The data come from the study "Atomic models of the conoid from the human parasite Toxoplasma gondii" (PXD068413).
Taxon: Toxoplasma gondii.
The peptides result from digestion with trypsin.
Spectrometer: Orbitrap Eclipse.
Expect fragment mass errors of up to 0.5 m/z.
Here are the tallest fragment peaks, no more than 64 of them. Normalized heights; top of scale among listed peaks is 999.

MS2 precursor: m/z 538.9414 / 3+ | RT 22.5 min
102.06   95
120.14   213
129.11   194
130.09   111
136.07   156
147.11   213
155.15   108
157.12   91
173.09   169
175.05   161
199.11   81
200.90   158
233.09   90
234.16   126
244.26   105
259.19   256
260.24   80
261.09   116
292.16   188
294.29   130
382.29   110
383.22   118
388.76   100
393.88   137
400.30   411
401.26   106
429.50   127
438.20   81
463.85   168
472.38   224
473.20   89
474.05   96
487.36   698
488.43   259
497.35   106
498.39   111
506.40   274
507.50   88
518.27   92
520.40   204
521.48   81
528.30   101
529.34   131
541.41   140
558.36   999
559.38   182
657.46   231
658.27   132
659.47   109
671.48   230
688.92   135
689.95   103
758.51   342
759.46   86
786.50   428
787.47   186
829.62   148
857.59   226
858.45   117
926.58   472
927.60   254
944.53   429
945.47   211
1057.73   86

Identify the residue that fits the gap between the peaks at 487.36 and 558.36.
The gap is 71.00, which matches alanine (A), residue mass 71.04.

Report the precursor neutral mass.
(m/z − 1.00728) × 3 = 1613.802 Da.

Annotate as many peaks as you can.
y3 +PQR 400.30, y4 +S 487.36, y4 2+ 244.26, y5 +A 558.36, y6 +L 671.48, y7 +S 758.51, y8 +A 829.62, b4 528.30, b6 +EE 786.50, b6 2+ 393.88, b7 +A 857.59, b7 2+ 429.50, b8 +S 944.53, b9 +L 1057.73, b9 2+ 529.34, b8-H2O 2+ 463.85, b9-H2O 2+ 520.40, b3-NH3 or y3-H2O 382.29, y3 isotope 401.26, y4 isotope 488.43, y5 isotope 559.38, y7 isotope 759.46, b6 isotope 787.47, b7 isotope 858.45, b8 isotope 945.47

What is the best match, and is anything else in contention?
LREEEEASLASPQR
P(correct): 0.99